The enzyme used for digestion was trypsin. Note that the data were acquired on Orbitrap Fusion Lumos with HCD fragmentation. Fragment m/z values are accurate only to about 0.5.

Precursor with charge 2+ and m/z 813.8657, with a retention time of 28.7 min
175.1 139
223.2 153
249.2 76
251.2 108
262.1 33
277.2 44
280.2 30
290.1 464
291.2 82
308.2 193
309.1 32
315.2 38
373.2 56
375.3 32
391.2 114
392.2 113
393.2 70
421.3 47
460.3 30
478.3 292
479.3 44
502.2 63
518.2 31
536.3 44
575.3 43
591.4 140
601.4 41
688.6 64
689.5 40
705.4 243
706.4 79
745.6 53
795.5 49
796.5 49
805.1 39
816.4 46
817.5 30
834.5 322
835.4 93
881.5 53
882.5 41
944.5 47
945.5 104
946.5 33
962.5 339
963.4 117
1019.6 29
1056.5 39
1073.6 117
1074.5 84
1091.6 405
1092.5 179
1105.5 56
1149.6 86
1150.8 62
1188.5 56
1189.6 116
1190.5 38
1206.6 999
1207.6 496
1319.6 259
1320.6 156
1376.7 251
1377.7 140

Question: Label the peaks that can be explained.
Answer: 175.1 y1 +R, 391.2 y3 +TD, 478.3 y4 +S, 591.4 y5 +L, 705.4 y6 +N, 834.5 y7 +E, 962.5 y8 +Q, 1091.6 y9 +E, 1206.6 y10 +D, 1319.6 y11 +L, 308.2 b3 +GSY, 421.3 b4 +L, 536.3 b5 +D, 1149.6 b10, 373.2 y3-H2O, 460.3 y4-H2O, 816.4 y7-H2O, 944.5 y8-H2O, 945.5 y8-NH3, 1073.6 y9-H2O, 1188.5 y10-H2O, 1189.6 y10-NH3, 518.2 b5-H2O, 280.2 a3, 290.1 y2 or b3-H2O, 805.1 prec-H2O^2, 479.3 y4 isotope, 706.4 y6 isotope, 835.4 y7 isotope, 946.5 y8-NH3 isotope, 963.4 y8 isotope, 1092.5 y9 isotope, 1150.8 b10 isotope, 1190.5 y10-NH3 isotope, 1207.6 y10 isotope

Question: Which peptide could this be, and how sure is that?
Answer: GSYLDEQENLSTDR (99%)